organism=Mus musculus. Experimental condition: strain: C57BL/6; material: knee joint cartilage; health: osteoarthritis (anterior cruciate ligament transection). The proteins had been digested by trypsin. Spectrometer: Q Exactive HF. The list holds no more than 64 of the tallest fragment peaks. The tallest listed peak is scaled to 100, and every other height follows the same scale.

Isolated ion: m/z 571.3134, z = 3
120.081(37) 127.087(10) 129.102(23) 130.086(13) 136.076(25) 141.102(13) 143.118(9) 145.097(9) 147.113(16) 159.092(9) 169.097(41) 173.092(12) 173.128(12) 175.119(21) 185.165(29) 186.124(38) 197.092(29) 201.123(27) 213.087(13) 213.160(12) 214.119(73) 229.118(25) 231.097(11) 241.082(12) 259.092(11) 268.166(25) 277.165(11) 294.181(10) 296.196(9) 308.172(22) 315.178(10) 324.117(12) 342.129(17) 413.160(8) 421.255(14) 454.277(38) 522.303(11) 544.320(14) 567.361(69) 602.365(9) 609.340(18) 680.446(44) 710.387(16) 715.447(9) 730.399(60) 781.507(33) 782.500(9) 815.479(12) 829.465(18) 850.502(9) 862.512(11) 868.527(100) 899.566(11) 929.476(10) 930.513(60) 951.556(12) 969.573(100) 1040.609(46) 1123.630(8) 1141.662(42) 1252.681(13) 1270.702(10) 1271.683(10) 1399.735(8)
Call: VNVEETATSTILH[Carbamidomethyl]IK
Match confidence: 75%
Other contenders: anything else (confidence 25%)
Peak identities: 147.113: y1 +K; 454.277: y3 +H[Carbamidomethyl]I; 567.361: y4 +L; 680.446: y5 +I; 868.527: y7 +ST; 969.573: y8 +T; 1040.609: y9 +A; 1141.662: y10 +T; 1270.702: y11 +E; 1399.735: y12 +E; 214.119: b2 +VN; 129.102: y1-H2O; 130.086: y1-NH3; 951.556: y8-H2O; 1252.681: y11-H2O; 197.092: b2-NH3; 186.124: a2; 145.097: int(TA-CO); 173.092: int(TA); 201.123: int(VE-CO); 213.087: int(ET-H2O); 229.118: int(VE); 231.097: int(ET); 241.082: int(EE-H2O); 259.092: int(EE); 308.172: int(LH[Carbamidomethyl]); 421.255: int(ILH[Carbamidomethyl]); 522.303: int(TILH[Carbamidomethyl])